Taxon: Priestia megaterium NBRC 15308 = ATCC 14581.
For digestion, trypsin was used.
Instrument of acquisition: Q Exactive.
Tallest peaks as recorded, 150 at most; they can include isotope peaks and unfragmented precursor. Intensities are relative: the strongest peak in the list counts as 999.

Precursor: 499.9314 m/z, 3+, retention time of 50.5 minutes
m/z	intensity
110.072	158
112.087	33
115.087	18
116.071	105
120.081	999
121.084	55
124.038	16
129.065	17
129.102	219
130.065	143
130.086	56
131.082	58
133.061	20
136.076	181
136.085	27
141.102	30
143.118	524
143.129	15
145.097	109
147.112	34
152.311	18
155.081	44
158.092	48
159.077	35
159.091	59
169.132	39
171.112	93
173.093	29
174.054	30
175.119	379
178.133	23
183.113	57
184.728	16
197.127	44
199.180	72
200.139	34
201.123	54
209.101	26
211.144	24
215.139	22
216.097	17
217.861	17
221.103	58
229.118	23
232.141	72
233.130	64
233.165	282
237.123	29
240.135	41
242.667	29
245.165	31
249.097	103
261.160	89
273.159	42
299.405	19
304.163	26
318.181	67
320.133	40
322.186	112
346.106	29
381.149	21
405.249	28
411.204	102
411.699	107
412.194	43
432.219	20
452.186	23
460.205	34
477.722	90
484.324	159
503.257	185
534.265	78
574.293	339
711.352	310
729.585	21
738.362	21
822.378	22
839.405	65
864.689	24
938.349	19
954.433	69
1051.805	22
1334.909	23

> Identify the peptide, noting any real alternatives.
GLFIIDQHAAQER (0.99)

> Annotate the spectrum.
mz,ion
110.072,Imm-H
112.087,Imm-R-NH3
120.081,Imm-F
121.084,Imm-F M+1
143.118,a2
158.092,y1-NH3
171.112,b2
175.119,y1
201.123,int. ID-CO
209.101,int. HA
229.118,int. ID
233.165,int. LF-CO
261.160,int. LF
304.163,y2
318.181,b3
381.149,int. DQH
411.204,y7-H2O++
411.699,y7-NH3++
432.219,y3
452.186,int. DQHA
477.722,y8++
503.257,y4
534.265,y9++
574.293,y5
711.352,y6
822.378,y7-NH3
839.405,y7
954.433,y8